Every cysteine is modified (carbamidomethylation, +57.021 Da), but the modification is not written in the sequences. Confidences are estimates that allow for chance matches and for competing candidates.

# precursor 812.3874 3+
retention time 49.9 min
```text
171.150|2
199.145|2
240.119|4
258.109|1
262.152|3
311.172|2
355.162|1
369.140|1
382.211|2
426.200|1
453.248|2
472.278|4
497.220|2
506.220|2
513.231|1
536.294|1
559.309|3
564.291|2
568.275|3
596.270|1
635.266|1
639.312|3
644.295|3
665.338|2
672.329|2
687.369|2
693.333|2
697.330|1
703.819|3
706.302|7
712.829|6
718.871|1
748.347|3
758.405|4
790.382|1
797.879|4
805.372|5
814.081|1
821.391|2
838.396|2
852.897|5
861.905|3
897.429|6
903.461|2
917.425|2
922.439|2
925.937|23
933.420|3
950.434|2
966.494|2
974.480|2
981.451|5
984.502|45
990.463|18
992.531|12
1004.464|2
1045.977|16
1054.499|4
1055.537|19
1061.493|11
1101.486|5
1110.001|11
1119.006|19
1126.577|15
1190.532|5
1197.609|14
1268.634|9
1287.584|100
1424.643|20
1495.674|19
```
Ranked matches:
- VVEQEGAQVAHPEGAQVAEEDSR - 0.99
PTMs: none | Calculated monoisotopic mass: 2434.1361 Da | Precursor error: +1.8 ppm | Share of listed intensity explained: 63% | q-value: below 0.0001 | Protein's organism: Toxoplasma gondii | Observed mass: 2434.140 Da
Peak annotations: 171.150 -> a2 | 199.145 -> b2 | 258.109 -> int. EQ | 262.152 -> y2 | 506.220 -> y4 | 635.266 -> y5 | 644.295 -> y12²⁺ | 703.819 -> y13-H2O²⁺ | 706.302 -> y6 | 712.829 -> y13²⁺ | 748.347 -> y14²⁺ | 797.879 -> y15²⁺ | 805.372 -> y7 | 852.897 -> y16-H2O²⁺ | 861.905 -> y16²⁺ | 897.429 -> y17²⁺ | 917.425 -> y18-NH3²⁺ | 925.937 -> y18²⁺ | 933.420 -> y8 | 981.451 -> y19-H2O²⁺ | 990.463 -> y19²⁺ | 1004.464 -> y9 | 1045.977 -> y20-NH3²⁺ | 1054.499 -> y20²⁺ | 1061.493 -> y10 | 1110.001 -> y21-H2O²⁺ | 1119.006 -> y21²⁺ | 1190.532 -> y11 | 1287.584 -> y12 | 1424.643 -> y13 | 1495.674 -> y14
Probably co-isolated: GEPAAAAAPEAGASPVEK/2 at m/z 811.91, with 355.162 -> b4 | 426.200 -> b5 | 472.278 -> y4 | 559.309 -> y5 | 568.275 -> b7 | 639.312 -> b8 | 687.369 -> y7 | 758.405 -> y8 | 984.502 -> y10 | 1055.537 -> y11 | 1126.577 -> y12 | 1197.609 -> y13

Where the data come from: Species in the dataset: Homo sapiens and Toxoplasma gondii RH. Conditions of this sample: strain: RH AP2XII-1 mAID / AP2XI-2 mAID; material: infected human foreskin fibroblast cells; genotype: AP2XII-1 and AP2XI-2 conditional double knockdown (auxin-inducible degron); treatment: indole-3-acetic acid (AP2 depletion); time: 48 h; medium: DMEM with 10% fetal bovine serum. The proteins had been digested by trypsin. These spectra were measured on Q Exactive HF.